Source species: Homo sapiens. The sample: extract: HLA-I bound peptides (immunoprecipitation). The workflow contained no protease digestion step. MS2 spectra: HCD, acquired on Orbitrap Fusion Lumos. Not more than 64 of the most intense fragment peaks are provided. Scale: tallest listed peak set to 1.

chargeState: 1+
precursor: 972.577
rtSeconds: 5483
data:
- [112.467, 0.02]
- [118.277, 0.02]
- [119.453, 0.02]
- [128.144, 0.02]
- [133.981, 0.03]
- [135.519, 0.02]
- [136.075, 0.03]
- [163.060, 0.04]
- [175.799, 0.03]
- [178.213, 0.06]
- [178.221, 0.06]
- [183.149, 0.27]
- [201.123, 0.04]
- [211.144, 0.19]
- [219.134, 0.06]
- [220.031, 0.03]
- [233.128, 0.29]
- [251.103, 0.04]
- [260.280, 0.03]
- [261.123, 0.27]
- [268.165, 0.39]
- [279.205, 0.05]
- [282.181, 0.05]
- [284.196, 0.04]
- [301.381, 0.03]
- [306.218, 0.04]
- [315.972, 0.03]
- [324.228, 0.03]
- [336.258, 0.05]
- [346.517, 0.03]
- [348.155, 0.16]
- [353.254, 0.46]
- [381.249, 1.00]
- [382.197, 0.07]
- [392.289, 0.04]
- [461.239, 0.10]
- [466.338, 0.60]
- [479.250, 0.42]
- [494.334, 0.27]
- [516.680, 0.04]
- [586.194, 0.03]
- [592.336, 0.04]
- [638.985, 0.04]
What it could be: {"LPIGIPYSI": "secure, 99%"}
Calculated mass: 971.5692 Da
Taxon: Homo sapiens
Observed mass: 971.570 Da
Order taken from the database: L1-P2, S8-I9
Peak identities:
Y immonium: 136.075
a2: 183.149
y2-H2O: 201.123
b2: 211.144
y2: 219.134
internal-PY-CO: 233.128
internal-YS: 251.103
internal-PY: 261.123
internal-PIG: 268.165
internal-IGI: 284.196
b3: 324.228
internal-PYS: 348.155
a4: 353.254
b4: 381.249
y3: 382.197
y4-H2O: 461.239
a5: 466.338
y4: 479.250
b5: 494.334
y5: 592.336